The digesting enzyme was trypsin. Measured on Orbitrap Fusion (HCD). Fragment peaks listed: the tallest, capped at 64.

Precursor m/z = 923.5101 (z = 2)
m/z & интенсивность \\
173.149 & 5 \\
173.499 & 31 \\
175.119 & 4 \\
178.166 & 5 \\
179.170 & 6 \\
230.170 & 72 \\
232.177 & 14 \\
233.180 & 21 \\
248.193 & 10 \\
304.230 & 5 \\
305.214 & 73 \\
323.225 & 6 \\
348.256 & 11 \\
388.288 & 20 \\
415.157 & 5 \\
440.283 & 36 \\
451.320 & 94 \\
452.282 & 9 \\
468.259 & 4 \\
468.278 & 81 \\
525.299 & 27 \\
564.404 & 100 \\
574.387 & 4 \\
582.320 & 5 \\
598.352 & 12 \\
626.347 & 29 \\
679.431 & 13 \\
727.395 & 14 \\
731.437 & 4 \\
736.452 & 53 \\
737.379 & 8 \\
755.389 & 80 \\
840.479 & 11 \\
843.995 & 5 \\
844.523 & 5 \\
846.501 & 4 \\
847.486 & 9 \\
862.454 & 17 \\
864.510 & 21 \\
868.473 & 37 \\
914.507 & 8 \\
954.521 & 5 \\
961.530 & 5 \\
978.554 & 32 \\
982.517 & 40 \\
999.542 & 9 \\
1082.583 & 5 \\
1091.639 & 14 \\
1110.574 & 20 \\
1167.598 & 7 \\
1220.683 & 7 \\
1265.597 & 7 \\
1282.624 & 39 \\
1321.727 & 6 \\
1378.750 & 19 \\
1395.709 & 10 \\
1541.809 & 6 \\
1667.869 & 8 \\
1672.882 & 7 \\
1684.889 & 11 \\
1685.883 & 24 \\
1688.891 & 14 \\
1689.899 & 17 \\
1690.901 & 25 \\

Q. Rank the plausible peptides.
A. (tmtpro)-YGTELNQGDLK(tmtpro)
Certainty: near certain, 99%

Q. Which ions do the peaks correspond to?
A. cleaved tag (305.214) | NQGD internal (415.157) | a1 (440.283) | y1 (451.320) | b1 (468.278) | b2 (525.299) | y2 (564.404) | a3 (598.352) | b3 (626.347) | y3 (679.431) | a4 (727.395) | y4 (736.452) | b4-H2O (737.379) | b4 (755.389) | a5 (840.479) | y5-H2O (846.501) | y5-NH3 (847.486) | y5 (864.510) | b5 (868.473) | precursor-H2O^2 (914.507) | a6 (954.521) | y6-NH3 (961.530) | y6 (978.554) | b6 (982.517) | a7 (1082.583) | y7 (1091.639) | b7 (1110.574) | b8 (1167.598) | y8 (1220.683) | b9-NH3 (1265.597) | b9 (1282.624) | y9 (1321.727) | y10 (1378.750) | b10 (1395.709)

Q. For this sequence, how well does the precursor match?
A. The calculated value is m/z 923.5137, and the resulting error is -3.9 ppm.